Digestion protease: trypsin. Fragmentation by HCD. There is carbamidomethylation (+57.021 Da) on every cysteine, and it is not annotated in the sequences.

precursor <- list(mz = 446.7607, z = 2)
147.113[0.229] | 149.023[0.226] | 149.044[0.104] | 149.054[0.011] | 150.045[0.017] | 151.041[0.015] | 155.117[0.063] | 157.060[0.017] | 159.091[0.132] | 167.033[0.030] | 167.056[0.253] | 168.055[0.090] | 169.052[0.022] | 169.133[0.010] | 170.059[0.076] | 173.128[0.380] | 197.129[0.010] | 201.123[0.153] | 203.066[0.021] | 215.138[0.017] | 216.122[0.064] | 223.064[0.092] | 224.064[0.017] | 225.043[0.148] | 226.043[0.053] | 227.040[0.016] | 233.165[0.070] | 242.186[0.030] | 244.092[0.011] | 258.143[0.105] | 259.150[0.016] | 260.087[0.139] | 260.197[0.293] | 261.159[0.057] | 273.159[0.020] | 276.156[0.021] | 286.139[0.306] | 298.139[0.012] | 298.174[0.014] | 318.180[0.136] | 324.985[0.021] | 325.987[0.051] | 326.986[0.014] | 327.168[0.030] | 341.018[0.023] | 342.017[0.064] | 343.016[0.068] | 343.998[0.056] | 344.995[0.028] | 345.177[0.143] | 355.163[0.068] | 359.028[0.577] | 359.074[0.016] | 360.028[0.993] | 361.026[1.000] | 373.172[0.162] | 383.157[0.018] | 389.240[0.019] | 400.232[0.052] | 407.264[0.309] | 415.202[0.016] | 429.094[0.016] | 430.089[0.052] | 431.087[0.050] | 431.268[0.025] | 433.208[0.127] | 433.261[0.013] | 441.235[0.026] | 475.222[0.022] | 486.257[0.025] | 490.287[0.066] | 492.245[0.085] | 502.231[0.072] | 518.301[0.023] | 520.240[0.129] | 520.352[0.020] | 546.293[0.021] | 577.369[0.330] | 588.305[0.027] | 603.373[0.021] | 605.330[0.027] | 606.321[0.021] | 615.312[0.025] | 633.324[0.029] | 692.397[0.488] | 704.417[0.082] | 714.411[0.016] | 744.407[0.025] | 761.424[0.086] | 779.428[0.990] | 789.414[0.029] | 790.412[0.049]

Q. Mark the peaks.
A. 147.113: y1 +K | 260.197: y2 +L | 407.264: y3 +F | 520.352: y4 +L | 577.369: y5 +G | 692.397: y6 +D | 779.428: y7 +S | 201.123: b2 +LS | 373.172: b4 +DG | 486.257: b5 +L | 633.324: b6 +F | 242.186: y2-18 | 761.424: y7-18 | 298.139: b3-18 | 355.163: b4-18 | 615.312: b6-18 | 173.128: a2 | 345.177: a4 | 605.330: a6 | 260.087: internal-SDG | 286.139: internal-DGL | 318.180: internal-GLF | 431.268: internal-GLFL | 433.208: internal-DGLF

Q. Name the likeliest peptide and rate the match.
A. LSDGLFLK, probability 0.99

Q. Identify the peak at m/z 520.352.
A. Ion y4 is the peak at m/z 520.352: the last 4 residues (LFLK), charge 1+.

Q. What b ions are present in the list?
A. b2, b4, b5 and b6.